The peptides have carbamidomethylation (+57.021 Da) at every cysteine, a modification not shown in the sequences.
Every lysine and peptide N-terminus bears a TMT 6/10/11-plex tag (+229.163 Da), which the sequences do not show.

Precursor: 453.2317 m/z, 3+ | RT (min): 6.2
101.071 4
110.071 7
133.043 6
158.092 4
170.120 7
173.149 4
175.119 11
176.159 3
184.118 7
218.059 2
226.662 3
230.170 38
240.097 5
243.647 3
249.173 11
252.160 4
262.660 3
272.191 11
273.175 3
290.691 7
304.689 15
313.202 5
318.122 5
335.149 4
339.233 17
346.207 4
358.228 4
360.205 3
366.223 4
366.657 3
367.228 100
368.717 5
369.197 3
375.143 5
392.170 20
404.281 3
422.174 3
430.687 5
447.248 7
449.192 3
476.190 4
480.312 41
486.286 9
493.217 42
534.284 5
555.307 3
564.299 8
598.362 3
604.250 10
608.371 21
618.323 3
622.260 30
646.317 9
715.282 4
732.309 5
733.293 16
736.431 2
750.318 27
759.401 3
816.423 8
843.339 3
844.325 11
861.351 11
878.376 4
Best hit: HIQQETGCR
Confidence: 99%
Other contenders: none found
Mods: only the fixed ones | Chemical formula: C52[13C]4H93N18[15N]O18S | Theoretical neutral mass: 1356.6771 Da | Error: -2.8 ppm | Intensity explained: 74% | Backbone bonds with an ion: 8 of 8 | Protein: K Homology domain-containing protein (CTHT_0008720, G0S047) | Protein's organism: Chaetomium thermophilum | Residues whose order the peaks leave open: none
Fragment ions: immonium Q 101.071 | immonium H 110.071 | immonium C(cam) 133.043 | y1-NH3 158.092 | y1 175.119 | b1²⁺ 184.118 | int(GC) 218.059 | whole tag 230.170 | b3²⁺ 304.689 | y2-NH3 318.122 | y2 335.149 | a1 339.233 | b4-NH3²⁺ 360.205 | y6-H2O²⁺ 366.657 | b1 367.228 | b4²⁺ 368.717 | y3-NH3 375.143 | y3 392.170 | y7-H2O²⁺ 430.687 | y4-NH3 476.190 | b2 480.312 | y4 493.217 | y5-H2O 604.250 | b3 608.371 | y5 622.260 | y6-H2O 732.309 | y6-NH3 733.293 | b4 736.431 | y6 750.318 | y7-NH3 861.351 | y7 878.376

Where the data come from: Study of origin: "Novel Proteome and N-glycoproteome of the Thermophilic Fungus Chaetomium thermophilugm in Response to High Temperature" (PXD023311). Sample species: Thermochaetoides thermophila. The sample: strain: CGMCC 3.17990; material: mycelium; medium: CCM medium; time: 3 days growth; temperature: 30, 50 and 55 °C mixed in one TMT set; fraction: 12. Digested with trypsin. Acquisition: HCD on Q Exactive Plus.